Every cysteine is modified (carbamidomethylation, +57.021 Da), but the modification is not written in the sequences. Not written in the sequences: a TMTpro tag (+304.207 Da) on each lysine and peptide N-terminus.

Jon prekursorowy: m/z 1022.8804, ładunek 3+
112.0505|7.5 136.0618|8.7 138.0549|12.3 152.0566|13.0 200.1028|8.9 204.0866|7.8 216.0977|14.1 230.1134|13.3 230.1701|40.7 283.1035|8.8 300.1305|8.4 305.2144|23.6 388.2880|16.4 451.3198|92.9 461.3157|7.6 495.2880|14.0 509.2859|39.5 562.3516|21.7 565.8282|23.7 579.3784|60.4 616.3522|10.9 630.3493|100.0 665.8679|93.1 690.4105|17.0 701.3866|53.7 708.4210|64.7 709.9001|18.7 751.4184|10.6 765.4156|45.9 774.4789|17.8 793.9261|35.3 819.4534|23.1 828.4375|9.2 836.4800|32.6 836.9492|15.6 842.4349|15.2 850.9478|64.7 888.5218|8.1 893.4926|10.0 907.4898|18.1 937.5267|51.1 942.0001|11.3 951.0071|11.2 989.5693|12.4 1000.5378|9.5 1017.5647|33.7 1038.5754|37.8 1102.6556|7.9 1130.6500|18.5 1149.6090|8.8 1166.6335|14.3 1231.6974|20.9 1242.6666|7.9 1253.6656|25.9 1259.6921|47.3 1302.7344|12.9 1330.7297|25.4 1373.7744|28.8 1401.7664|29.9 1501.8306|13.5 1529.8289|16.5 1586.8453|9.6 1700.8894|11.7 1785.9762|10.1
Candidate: RALENELEAAQGNLSQTTQEQK (confidence 0.99)
Mods: only the fixed ones; Theoretical neutral mass: 3065.6239 Da; Backbone bonds with an ion: 19 of 21; Protein: Cingulin-like protein 1 (CGNL1, Q0VF96); Residues: 895-916; Species: Homo sapiens; Measured neutral mass: 3065.619 Da; Stretches of unproven order: A2-E4
Fragment ions:
451.3198 → y1
579.3784 → y2
708.4210 → y3
836.4800 → y4
937.5267 → y5
1038.5754 → y6
1166.6335 → y7
1253.6656 → y8
461.3157 → b1
774.4789 → b4
888.5218 → b5
1017.5647 → b6
509.2859 → b6 2+
1130.6500 → b7
565.8282 → b7 2+
1259.6921 → b8
630.3493 → b8 2+
1330.7297 → b9
665.8679 → b9 2+
1401.7664 → b10
701.3866 → b10 2+
1529.8289 → b11
765.4156 → b11 2+
1586.8453 → b12
793.9261 → b12 2+
1700.8894 → b13
850.9478 → b13 2+
907.4898 → b14 2+
951.0071 → b15 2+
562.3516 → y2-NH3
690.4105 → y3-H2O
819.4534 → y4-NH3
1149.6090 → y7-NH3
1000.5378 → b6-NH3
1242.6666 → b8-NH3
842.4349 → b13-NH3 2+
942.0001 → b15-H2O 2+
989.5693 → a6
1102.6556 → a7
1231.6974 → a8
1302.7344 → a9
1373.7744 → a10
1501.8306 → a11
200.1028 → AQ internal
216.0977 → SQ internal
230.1134 → QT internal
300.1305 → QGN internal
305.2144 → intact tag

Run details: The sample material stems from Homo sapiens. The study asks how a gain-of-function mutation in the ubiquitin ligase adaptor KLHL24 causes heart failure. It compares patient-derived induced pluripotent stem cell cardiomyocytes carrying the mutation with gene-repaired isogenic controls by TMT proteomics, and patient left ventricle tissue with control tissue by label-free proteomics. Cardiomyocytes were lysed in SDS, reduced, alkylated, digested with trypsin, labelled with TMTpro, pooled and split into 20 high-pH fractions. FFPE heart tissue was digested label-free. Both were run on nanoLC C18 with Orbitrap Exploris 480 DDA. Digestion enzyme: trypsin. Instrument: Orbitrap Exploris 480, HCD.